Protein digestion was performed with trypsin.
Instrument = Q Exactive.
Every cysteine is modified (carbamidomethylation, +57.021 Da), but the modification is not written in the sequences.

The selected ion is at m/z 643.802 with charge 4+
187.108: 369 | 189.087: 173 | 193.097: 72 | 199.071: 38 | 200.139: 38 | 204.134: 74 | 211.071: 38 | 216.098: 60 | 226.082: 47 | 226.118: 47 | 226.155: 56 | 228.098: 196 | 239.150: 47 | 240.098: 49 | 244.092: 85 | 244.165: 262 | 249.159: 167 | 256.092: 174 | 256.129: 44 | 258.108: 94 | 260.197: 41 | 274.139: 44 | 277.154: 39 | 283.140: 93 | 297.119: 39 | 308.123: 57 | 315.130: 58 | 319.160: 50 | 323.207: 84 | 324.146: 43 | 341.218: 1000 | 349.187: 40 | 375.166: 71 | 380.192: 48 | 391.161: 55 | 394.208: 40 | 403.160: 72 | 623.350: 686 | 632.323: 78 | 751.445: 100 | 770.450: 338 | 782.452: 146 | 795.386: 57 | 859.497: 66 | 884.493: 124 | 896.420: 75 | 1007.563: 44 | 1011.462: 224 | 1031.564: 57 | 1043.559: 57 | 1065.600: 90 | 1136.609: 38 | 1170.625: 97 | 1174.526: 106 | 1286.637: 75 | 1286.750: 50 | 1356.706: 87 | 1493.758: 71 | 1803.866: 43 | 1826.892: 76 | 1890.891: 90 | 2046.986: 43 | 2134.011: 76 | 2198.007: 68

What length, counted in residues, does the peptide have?
A total of 22 residues.

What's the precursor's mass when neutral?
2571.179 Da, where the mass equals 4 times (m/z − 1.00728).

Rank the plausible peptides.
* SVSTSGYSYM[+15.9949]HWYQQKPGQPPK	99%

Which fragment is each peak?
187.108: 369 b2 | 189.087: 173 ST internal | 193.097: 72 ? | 199.071: 38 ? | 200.139: 38 ? | 204.134: 74 ? | 211.071: 38 ? | 216.098: 60 ? | 226.082: 47 ? | 226.118: 47 QP internal | 226.155: 56 y2-H2O | 228.098: 196 ? | 239.150: 47 ? | 240.098: 49 ? | 244.092: 85 ? | 244.165: 262 y2 | 249.159: 167 ? | 256.092: 174 ? | 256.129: 44 b3-H2O | 258.108: 94 ? | 260.197: 41 ? | 274.139: 44 b3 | 277.154: 39 ? | 283.140: 93 PGQ internal | 297.119: 39 ? | 308.123: 57 SGY internal | 315.130: 58 ? | 319.160: 50 ? | 323.207: 84 y3-H2O | 324.146: 43 HW internal | 341.218: 1000 y3 | 349.187: 40 ? | 375.166: 71 ? | 380.192: 48 PGQP internal | 391.161: 55 ? | 394.208: 40 ? | 403.160: 72 ? | 623.350: 686 y6 | 632.323: 78 ? | 751.445: 100 y7 | 770.450: 338 ? | 782.452: 146 ? | 795.386: 57 ? | 859.497: 66 ? | 884.493: 124 ? | 896.420: 75 ? | 1007.563: 44 y9 | 1011.462: 224 ? | 1031.564: 57 ? | 1043.559: 57 ? | 1065.600: 90 ? | 1136.609: 38 ? | 1170.625: 97 y10 | 1174.526: 106 ? | 1286.637: 75 ? | 1286.750: 50 ? | 1356.706: 87 y11 | 1493.758: 71 y12 | 1803.866: 43 y14 | 1826.892: 76 y15-CH4SO | 1890.891: 90 y15 | 2046.986: 43 y17-CH4SO | 2134.011: 76 y18-CH4SO | 2198.007: 68 y18

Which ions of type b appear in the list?
b2 and b3.